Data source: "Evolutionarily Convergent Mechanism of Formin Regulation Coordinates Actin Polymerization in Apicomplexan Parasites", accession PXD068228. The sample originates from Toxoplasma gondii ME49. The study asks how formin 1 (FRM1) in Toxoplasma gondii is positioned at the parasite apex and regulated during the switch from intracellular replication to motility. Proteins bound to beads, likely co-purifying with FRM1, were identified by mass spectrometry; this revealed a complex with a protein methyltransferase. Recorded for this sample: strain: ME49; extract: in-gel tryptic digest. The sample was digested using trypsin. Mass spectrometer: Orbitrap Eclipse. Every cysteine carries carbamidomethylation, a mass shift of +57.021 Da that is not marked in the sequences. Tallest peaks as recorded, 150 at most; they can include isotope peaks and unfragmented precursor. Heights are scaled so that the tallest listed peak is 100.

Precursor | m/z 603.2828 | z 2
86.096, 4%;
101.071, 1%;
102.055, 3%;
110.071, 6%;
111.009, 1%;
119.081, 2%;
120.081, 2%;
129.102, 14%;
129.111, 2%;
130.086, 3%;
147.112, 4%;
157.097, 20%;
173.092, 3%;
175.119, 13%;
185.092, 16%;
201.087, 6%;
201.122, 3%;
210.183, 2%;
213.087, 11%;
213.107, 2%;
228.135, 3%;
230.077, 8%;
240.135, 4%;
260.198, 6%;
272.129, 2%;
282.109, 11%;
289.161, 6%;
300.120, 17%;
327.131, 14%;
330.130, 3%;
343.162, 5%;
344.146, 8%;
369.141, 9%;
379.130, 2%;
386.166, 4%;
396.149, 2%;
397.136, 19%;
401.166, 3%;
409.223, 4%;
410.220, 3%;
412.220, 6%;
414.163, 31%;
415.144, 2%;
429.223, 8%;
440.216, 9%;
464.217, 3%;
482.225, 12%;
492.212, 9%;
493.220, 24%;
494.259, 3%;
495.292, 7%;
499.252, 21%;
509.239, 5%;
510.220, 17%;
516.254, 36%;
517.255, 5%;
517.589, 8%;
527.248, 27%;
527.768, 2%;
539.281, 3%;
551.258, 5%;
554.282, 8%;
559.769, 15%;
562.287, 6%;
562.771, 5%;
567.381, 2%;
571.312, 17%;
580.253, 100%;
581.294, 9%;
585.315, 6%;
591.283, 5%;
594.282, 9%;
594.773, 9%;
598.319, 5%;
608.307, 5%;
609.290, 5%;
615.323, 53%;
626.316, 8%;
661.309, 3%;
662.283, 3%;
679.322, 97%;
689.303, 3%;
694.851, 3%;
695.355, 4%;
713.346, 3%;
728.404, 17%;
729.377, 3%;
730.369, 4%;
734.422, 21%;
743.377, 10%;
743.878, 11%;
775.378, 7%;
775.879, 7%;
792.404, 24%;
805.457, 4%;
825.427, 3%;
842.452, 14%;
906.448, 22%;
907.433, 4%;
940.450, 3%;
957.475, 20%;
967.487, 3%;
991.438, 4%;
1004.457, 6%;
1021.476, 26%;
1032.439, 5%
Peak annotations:
175.119 y1
289.161 y2
493.220 y4
580.253 y5
679.322 y6
792.404 y7
906.448 y8
1021.476 y9
559.769 y10++
185.092 b2
300.120 b3
414.163 b4
527.248 b5
626.316 b6
713.346 b7
429.223 y4-CH4SO
516.254 y5-CH4SO
615.323 y6-CH4SO
661.309 y6-H2O
728.404 y7-CH4SO
775.378 y7-NH3
842.452 y8-CH4SO
957.475 y9-CH4SO
1004.457 y9-NH3
527.768 y10-CH4SO++
551.258 y10-NH3++
282.109 b3-H2O
396.149 b4-H2O
397.136 b4-NH3
509.239 b5-H2O
510.220 b5-NH3
608.307 b6-H2O
609.290 b6-NH3
157.097 a2
386.166 a4
499.252 a5
598.319 a6
594.282 prec-H2O++
594.773 prec-NH3++
213.087 int. PD
228.135 int. NL
230.077 int. DN
327.131 int. PDN
343.162 int. DNL
440.216 int. PDNL
539.281 int. PDNLV
86.096 immonium L/I
517.255 y5-CH4SO M+1
Leading candidate: SPDNLVSGM[Oxidation]NR
Assignment confidence: near certain, 99%
Formula: C47H80N16O19S; Monoisotopic mass: 1204.5506 Da; Error: +0.3 ppm; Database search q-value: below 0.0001; Precursor neutral mass: 1204.551 Da